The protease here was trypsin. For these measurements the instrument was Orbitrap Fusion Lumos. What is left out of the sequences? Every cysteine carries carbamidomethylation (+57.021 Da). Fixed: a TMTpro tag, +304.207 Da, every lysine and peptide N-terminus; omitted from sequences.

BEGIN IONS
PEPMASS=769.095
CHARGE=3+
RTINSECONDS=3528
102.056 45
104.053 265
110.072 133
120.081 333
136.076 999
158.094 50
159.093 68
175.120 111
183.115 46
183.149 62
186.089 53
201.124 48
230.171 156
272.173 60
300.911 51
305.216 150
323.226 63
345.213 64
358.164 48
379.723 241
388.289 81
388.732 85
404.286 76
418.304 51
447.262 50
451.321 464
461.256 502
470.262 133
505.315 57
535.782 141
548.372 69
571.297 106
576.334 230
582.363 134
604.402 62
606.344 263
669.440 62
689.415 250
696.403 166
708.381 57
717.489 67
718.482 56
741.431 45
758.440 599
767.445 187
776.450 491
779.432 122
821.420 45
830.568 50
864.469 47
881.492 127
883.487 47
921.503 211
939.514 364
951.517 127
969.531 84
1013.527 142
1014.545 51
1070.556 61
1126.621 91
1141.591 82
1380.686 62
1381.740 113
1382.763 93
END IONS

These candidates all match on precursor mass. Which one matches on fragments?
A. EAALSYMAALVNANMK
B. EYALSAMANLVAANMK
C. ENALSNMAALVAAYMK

A
Matched b and y ions stand at 11 for A, 7 for B and 2 for C.

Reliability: secure
Assigned peaks: 102.06 imm(E), 104.05 imm(M), 136.08 imm(Y), 158.09 internal NA-CO, 183.12 internal LS-H2O, 186.09 internal NA, 201.12 internal LS, 305.22 intact tag, 451.32 y1, 576.33 b3, 582.36 y2, 689.42 b4, 696.40 y3, 758.44 b5-H2O, 767.45 y4, 776.45 b5, 864.47 y5-NH3, 881.49 y5, 921.50 b6-H2O, 939.51 b6, 1070.56 b7, 1141.59 b8